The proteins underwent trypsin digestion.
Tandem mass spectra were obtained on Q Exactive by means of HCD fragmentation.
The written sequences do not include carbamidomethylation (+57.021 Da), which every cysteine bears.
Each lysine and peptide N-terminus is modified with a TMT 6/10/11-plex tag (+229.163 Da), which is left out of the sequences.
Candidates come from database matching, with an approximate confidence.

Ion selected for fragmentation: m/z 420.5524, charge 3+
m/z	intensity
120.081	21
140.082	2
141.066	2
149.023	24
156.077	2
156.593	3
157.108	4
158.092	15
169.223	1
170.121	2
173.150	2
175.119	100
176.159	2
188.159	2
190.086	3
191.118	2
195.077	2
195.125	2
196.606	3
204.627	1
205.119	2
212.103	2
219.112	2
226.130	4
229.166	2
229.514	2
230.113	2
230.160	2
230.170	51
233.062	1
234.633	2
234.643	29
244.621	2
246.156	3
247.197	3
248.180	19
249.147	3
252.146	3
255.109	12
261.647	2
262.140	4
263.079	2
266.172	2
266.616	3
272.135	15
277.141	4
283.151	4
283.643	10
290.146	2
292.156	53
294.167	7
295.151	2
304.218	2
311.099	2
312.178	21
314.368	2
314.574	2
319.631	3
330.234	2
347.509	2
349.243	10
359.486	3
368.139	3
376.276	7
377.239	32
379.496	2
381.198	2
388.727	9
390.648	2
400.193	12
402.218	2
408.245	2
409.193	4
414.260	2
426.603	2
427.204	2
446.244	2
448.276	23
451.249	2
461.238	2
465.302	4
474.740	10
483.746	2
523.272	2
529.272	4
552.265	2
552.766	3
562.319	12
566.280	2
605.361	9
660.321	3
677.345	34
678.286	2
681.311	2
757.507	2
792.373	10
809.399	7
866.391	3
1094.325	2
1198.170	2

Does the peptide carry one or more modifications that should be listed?
No, none to report.

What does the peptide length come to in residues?
8 residues long.

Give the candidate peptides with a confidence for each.
FANDDRHR
Est. probability: 99%

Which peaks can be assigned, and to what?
[(175.119, "y1"), (312.178, "y2"), (156.593, "y2++"), (234.643, "y3++"), (292.156, "y4++"), (377.239, "b1"), (448.276, "b2"), (562.319, "b3"), (677.345, "b4"), (792.373, "b5"), (474.740, "b6++"), (157.108, "y1-H2O"), (158.092, "y1-NH3"), (294.167, "y2-H2O"), (295.151, "y2-NH3"), (451.249, "y3-NH3"), (226.130, "y3-NH3++"), (566.280, "y4-NH3"), (283.151, "y4-H2O++"), (283.643, "y4-NH3++"), (681.311, "y5-NH3"), (866.391, "y7-NH3"), (660.321, "b4-NH3"), (349.243, "a1"), (272.135, "int(DR)"), (409.193, "int(DRH)"), (120.081, "immonium F"), (230.170, "tag ion")]